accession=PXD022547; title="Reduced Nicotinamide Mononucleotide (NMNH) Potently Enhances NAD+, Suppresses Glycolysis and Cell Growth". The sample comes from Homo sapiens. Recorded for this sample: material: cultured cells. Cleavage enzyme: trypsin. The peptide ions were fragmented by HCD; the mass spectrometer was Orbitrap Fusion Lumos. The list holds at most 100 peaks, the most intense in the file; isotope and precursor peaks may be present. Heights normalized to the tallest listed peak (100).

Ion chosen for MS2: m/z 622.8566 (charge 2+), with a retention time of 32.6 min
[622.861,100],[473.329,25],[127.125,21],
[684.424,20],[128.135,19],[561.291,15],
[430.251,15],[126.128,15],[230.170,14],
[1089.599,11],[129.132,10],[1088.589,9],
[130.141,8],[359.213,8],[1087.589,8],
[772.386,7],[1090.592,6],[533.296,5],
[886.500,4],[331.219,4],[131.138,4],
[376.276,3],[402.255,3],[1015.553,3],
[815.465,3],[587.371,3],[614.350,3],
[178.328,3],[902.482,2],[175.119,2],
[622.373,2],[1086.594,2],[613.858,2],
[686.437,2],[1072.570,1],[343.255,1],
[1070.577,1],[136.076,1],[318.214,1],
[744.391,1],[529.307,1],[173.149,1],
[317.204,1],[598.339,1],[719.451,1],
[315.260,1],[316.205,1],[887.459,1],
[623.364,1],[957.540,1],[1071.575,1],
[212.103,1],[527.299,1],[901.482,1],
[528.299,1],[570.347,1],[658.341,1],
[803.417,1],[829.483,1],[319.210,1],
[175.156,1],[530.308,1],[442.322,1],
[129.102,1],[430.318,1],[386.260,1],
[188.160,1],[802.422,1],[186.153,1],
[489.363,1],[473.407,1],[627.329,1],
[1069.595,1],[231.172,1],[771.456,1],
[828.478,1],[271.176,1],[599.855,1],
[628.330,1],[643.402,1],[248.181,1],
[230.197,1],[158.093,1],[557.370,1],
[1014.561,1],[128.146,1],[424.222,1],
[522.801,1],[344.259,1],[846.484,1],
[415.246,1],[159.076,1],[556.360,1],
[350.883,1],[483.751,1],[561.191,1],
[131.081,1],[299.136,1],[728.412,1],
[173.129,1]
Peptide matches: {"[TMT6plex]-EAMPNPK[TMT6plex]": 0.99}
Error: -1.1 ppm
Explained intensity: 77%
Backbone bonds with an ion: 6 of 6
Species: Homo sapiens
Measured neutral mass: 1243.699 Da
Residues whose order the peaks leave open: none
Peak identities:
622.86 p^2
473.33 y2
127.13 reporter ion
684.42 y4
128.14 reporter ion
561.29 b3
430.25 b2
126.13 reporter ion
230.17 whole tag
129.13 reporter ion
130.14 reporter ion
359.21 b1
772.39 b5
533.30 a3
886.50 y6
331.22 a1
131.14 reporter ion
376.28 y1
402.26 a2
815.47 y5
587.37 y3
614.35 p-NH3^2
613.86 p-H2O^2
744.39 a5
623.36 p^2 iso1
212.10 internal PN
570.35 y3-NH3
658.34 b4
231.17 whole tag iso1